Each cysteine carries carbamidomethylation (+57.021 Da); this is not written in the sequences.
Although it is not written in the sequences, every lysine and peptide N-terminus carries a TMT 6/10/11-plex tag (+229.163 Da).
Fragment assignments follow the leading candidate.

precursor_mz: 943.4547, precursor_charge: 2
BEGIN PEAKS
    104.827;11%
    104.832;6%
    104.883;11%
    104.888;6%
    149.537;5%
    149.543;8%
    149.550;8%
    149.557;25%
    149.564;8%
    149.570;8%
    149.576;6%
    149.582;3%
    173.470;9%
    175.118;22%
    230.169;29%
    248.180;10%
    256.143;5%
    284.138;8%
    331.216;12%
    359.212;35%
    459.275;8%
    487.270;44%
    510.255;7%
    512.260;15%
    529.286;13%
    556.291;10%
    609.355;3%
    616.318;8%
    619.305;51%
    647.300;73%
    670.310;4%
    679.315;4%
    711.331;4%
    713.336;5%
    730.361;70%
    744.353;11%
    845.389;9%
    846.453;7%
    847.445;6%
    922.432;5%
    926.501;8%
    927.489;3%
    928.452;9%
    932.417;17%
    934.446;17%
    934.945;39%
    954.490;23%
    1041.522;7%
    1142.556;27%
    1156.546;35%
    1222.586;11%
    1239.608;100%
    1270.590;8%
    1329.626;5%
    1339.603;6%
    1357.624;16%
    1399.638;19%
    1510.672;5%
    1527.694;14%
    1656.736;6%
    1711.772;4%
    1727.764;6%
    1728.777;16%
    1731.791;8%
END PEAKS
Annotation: 175.118 is y1 +R | 529.286 is y4 +PWA | 616.318 is y5 +S | 730.361 is y6 +N | 845.389 is y7 +D | 932.417 is y8 +S | 1142.556 is y10 +PI | 1239.608 is y11 +P | 1399.638 is y12 +C | 1527.694 is y13 +Q | 359.212 is b1 +E | 487.270 is b2 +Q | 647.300 is b3 +C | 744.353 is b4 +P | 954.490 is b6 +PI | 1041.522 is b7 +S | 1156.546 is b8 +D | 1270.590 is b9 +N | 1357.624 is b10 +S | 512.260 is y4-NH3 | 713.336 is y6-NH3 | 1222.586 is y11-NH3 | 1510.672 is y13-NH3 | 1339.603 is b10-H2O | 331.216 is a1 | 459.275 is a2 | 619.305 is a3 | 1329.626 is a10 | 934.446 is prec-H2O²⁺ | 934.945 is prec-NH3²⁺ | 256.143 is int(PW-CO) | 284.138 is int(PW) | 510.255 is int(PPISD) | 230.169 is cleaved tag
Peptide call: EQCPPISDNSPWAR
Posterior probability: 0.99
PTMs: only the fixed ones
Molecular formula: C78[13C]4H125N22[15N]O26S
Cleavages seen: 10 of 13
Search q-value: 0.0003
From protein: Mating factor A secretion protein STE6-like protein (CTHT_0039760, G0S4D2)
Location: 72-85
Species: Chaetomium thermophilum

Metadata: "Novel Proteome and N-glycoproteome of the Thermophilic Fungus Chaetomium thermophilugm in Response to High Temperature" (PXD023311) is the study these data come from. The biological source of the sample is Thermochaetoides thermophila. Recorded for this sample: strain: CGMCC 3.17990; material: mycelium; medium: CCM medium; time: 3 days growth; temperature: 30, 50 and 55 °C mixed in one TMT set; fraction: 11. The digestion used trypsin. Measured on Q Exactive Plus (HCD).